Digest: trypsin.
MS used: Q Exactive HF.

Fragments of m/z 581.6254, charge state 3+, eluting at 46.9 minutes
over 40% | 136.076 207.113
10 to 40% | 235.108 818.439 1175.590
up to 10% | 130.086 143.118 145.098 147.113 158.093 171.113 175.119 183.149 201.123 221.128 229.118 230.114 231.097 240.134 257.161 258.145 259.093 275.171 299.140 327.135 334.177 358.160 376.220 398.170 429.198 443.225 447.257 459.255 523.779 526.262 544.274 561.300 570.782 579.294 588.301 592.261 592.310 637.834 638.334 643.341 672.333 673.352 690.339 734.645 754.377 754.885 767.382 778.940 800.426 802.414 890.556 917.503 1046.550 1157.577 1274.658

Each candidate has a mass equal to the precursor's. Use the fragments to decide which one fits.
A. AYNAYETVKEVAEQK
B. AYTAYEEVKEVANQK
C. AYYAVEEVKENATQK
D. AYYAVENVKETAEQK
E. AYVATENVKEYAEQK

(C)
Compare the matched b and y ions: 4 for A, 4 for B, 19 for C, 12 for D and 5 for E.

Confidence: 99%
Fragment annotation: 136.076 immonium Y | 207.113 a2 | 235.108 b2 | 818.439 y7 | 1175.590 y10 | 917.503 y8 | 143.118 int AV-CO | 690.339 y6 | 1046.550 y9 | 171.113 int AV | 673.352 y12^2+ | 147.113 y1 | 229.118 int VE | 258.145 y2-NH3 | 754.885 y13^2+ | 588.301 y10^2+ | 638.334 y11^2+ iso1 | 299.140 int YY-CO | 672.333 y6-H2O | 358.160 int VEE | 637.834 y11^2+ | 561.300 y5 | 130.086 y1-NH3 | 201.123 int VE-CO | 376.220 y3 | 429.198 int AVEE | 398.170 b3 | 334.177 int YAV | 579.294 y10-H2O^2+ | 257.161 y2-H2O | 1274.658 y11 | 275.171 y2 | 259.093 int EE | 1157.577 y10-H2O | 327.135 int YY | 443.225 int KENA | 459.255 y8^2+ | 231.097 int EE-CO | 544.274 y5-NH3 | 447.257 y4 | 230.114 int TQ | 523.779 y9^2+ | 800.426 y7-H2O